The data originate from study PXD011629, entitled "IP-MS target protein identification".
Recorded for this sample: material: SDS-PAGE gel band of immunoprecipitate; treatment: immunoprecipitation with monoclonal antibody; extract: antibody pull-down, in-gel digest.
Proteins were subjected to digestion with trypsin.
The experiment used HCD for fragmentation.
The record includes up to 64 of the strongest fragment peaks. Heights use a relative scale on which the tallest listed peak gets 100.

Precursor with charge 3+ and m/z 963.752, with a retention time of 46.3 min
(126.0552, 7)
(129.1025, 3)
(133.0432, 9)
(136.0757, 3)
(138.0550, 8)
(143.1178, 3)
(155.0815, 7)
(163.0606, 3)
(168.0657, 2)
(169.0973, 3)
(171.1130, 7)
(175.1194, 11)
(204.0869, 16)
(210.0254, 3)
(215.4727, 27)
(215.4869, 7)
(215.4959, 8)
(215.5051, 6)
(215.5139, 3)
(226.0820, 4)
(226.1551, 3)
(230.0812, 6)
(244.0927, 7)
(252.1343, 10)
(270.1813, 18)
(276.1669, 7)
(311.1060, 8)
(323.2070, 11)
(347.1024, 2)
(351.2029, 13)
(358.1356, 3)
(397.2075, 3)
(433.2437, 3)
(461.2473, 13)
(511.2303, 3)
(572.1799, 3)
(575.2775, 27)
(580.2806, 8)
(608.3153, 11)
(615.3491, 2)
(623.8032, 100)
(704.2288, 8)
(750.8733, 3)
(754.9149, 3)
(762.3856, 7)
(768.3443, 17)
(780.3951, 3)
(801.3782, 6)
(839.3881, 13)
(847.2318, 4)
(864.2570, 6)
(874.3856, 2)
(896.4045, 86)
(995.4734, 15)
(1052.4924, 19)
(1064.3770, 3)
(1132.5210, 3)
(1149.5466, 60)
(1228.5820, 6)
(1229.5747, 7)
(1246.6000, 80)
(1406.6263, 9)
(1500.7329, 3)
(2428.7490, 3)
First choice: GLVYM[Oxidation]SIC[Carbamidomethyl]GENENC[Carbamidomethyl]PPGVGAC[Carbamidomethyl]FGQTR - confident, 99%
PTMs: oxidation on M5, carbamidomethylation on C8, carbamidomethylation on C14 and carbamidomethylation on C21
Formula: C119H185N35O41S4
Monoisotopic mass: 2888.2350 Da
Bond coverage: 17 of 25
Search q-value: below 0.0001
Protein: Cation-independent mannose-6-phosphate receptor (IGF2R, P11717)
Taxon: Homo sapiens
Neutral mass: 2888.234 Da
Assignments: Imm-C(cam) = 133.0432, Imm-Y = 136.0757, a(2) = 143.1178, int PG = 155.0815, b(2) = 171.1130, y(1) = 175.1194, int EN-H2O = 226.0820, int EN = 244.0927, int PPG = 252.1343, b(3) = 270.1813, y(2) = 276.1669, int YM[Oxidation] = 311.1060, int C[Carbamidomethyl]GE = 347.1024, int PPGV = 351.2029, int NEN = 358.1356, b(4) = 433.2437, y(4) = 461.2473, y(11)++ = 575.2775, b(5) = 580.2806, y(5) = 608.3153, y(12)++ = 623.8032, b(7)-H2O = 762.3856, y(6) = 768.3443, b(7) = 780.3951, y(7) = 839.3881, y(8) = 896.4045, y(9) = 995.4734, y(10) = 1052.4924, y(11)-NH3 = 1132.5210, y(11) = 1149.5466, y(12)-H2O = 1228.5820, y(12)-NH3 = 1229.5747, y(12) = 1246.6000, y(13) = 1406.6263